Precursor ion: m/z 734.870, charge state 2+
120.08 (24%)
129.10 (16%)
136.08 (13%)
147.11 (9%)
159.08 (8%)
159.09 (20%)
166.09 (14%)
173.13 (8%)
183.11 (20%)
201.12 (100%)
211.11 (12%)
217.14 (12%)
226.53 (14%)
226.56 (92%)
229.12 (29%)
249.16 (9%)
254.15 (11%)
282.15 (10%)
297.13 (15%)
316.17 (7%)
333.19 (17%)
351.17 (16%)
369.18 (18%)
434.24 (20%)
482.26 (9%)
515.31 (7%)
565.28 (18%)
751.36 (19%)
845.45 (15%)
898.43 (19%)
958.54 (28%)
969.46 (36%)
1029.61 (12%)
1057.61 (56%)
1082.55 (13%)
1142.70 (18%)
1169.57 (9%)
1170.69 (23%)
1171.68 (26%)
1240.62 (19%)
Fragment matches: 147.11 (y1) | 333.19 (y2) | 434.24 (y3) | 565.28 (y4) | 751.36 (y5) | 898.43 (y6) | 969.46 (y7) | 1082.55 (y8) | 1169.57 (y9) | 1240.62 (y10) | 229.12 (b2) | 129.10 (y1-H2O) | 316.17 (y2-NH3) | 211.11 (b2-H2O) | 282.15 (b3-H2O) | 369.18 (b4-H2O) | 482.26 (b5-H2O) | 201.12 (a2) | 159.08 (int AS) | 120.08 (imm F) | 159.09 (imm W)
Proposed peptides:
1. EVASLAFWMTWK - 0.99
Elemental formula: C71H101N15O17S; Calculated mass: 1467.7221 Da; Backbone bonds with an ion: 10 of 11; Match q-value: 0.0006; Taxon: Fervidobacterium changbaicum; Stretches of unproven order: E1-V2

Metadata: The sample material stems from Fervidobacterium changbaicum. Proteolytic enzyme: trypsin. What were the spectra measured on? Orbitrap Exploris 480.